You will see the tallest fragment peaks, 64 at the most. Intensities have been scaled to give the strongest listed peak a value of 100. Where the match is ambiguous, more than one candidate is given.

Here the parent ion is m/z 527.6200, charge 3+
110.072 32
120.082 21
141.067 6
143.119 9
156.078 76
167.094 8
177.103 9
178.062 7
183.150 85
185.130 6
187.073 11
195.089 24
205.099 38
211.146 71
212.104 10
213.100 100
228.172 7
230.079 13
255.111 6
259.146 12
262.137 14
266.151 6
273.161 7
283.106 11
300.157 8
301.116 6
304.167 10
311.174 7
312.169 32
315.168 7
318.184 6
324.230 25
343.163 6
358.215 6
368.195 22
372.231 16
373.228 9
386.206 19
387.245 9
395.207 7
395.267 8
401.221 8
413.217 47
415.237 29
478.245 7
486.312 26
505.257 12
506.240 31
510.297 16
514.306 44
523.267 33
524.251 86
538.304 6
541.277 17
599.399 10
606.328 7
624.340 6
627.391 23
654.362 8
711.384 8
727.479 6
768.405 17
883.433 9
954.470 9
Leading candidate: FGVPIIADGGIQTVGH
How sure: 99%
Mods: none | Chemical formula: C72H113N19O21 | Theoretical neutral mass: 1579.8358 Da | Backbone bonds with an ion: 14 of 15 | Protein match: Inosine-5'-monophosphate dehydrogenase 1 (IMPDH1, P20839) | Organism: Homo sapiens | Residues the ladder does not order: F1-G2
Peak assignments: [(156.078, "y1"), (213.100, "y2"), (312.169, "y3"), (413.217, "y4"), (541.277, "y5"), (654.362, "y6"), (711.384, "y7"), (768.405, "y8"), (883.433, "y9"), (954.470, "y10"), (205.099, "b2"), (304.167, "b3"), (401.221, "b4"), (514.306, "b5"), (627.391, "b6"), (195.089, "y2-H2O"), (395.207, "y4-H2O"), (523.267, "y5-H2O"), (524.251, "y5-NH3"), (262.137, "y5-H2O++"), (177.103, "a2"), (373.228, "a4"), (486.312, "a5"), (599.399, "a6"), (183.150, "internal-PI-CO"), (185.130, "internal-IA"), (187.073, "internal-AD"), (211.146, "internal-PI"), (230.079, "internal-DGG"), (300.157, "internal-IAD"), (301.116, "internal-ADGG"), (324.230, "internal-PII"), (343.163, "internal-DGGI"), (386.206, "internal-QTVG"), (395.267, "internal-PIIA"), (510.297, "internal-PIIAD"), (110.072, "imm H"), (120.082, "imm F")]

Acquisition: The sample comes from Homo sapiens. Dissociation method: HCD.